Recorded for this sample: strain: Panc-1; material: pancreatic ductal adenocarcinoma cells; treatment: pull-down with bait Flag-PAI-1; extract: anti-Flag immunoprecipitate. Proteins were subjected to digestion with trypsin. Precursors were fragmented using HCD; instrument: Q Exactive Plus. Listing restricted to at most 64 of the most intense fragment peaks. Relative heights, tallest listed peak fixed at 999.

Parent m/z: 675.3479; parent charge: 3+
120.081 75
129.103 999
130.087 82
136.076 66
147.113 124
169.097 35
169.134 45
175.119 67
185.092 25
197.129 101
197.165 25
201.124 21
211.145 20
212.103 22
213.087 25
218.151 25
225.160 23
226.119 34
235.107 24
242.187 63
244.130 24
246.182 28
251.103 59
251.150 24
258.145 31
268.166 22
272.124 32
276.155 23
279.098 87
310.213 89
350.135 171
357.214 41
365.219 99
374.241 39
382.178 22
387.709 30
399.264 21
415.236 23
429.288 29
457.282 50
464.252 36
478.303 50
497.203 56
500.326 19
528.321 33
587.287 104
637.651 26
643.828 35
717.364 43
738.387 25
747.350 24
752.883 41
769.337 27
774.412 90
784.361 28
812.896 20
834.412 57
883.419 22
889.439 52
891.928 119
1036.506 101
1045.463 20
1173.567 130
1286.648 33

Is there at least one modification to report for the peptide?
No, there is none to report.

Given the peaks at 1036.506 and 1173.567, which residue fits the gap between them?
gap=137.061; residue=histidine (H); residue mass=137.059

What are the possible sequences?
LKDYAFIHFDERDGAVK
Estimated confidence: 0.99
Not ruled out: none found

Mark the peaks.
120.081: imm F, 129.103: y_1-H2O+, 130.087: y_1-NH3+, 136.076: imm Y, 147.113: y_1+, 225.160: b_2-NH3+, 242.187: b_2+, 246.182: y_2+, 350.135: internal DYA, 357.214: b_3+, 374.241: y_4+, 382.178: internal YAF, 387.709: y_7++, 497.203: internal DYAF, 587.287: y_10++, 637.651: y_16+++, 643.828: y_11++, 717.364: y_12++, 738.387: b_6+, 752.883: y_13++, 774.412: y_7+, 834.412: y_14++, 883.419: y_15-NH3++, 889.439: y_8+, 891.928: y_15++, 1036.506: y_9+, 1173.567: y_10+, 1286.648: y_11+